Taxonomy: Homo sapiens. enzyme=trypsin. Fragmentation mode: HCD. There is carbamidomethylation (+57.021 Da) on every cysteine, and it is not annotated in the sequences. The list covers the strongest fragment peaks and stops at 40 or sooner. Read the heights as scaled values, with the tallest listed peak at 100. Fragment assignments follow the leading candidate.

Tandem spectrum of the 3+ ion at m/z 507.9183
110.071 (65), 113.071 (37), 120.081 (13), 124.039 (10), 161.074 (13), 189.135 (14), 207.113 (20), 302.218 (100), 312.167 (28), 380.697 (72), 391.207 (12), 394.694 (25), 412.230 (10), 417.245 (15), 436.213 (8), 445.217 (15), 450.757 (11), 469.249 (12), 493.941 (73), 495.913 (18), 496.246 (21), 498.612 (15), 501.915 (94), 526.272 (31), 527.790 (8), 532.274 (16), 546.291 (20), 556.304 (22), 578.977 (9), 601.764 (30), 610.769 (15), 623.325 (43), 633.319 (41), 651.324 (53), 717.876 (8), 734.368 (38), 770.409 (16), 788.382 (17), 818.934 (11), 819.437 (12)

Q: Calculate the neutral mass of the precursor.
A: Evaluating 3 × (m/z − 1.00728) gives 1520.733 Da.

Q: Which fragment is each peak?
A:
  189.135 y1
  302.218 y2
  417.245 y3
  532.274 y4
  633.319 y5
  734.368 y6
  436.213 y7(2+)
  391.207 b3
  651.324 b5
  788.382 b6
  394.694 b6(2+)
  445.217 b7(2+)
  610.769 b10(2+)
  601.764 b10-H2O(2+)
  207.113 a2
  623.325 a5
  501.915 precursor-H2O(3+)
  110.071 imm H
  120.081 imm F

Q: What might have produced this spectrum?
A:
1) SFRPYHTTDDLR[Methyl]	firm

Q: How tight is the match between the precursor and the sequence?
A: The error is -2.7 ppm relative to the theoretical m/z of 507.9197.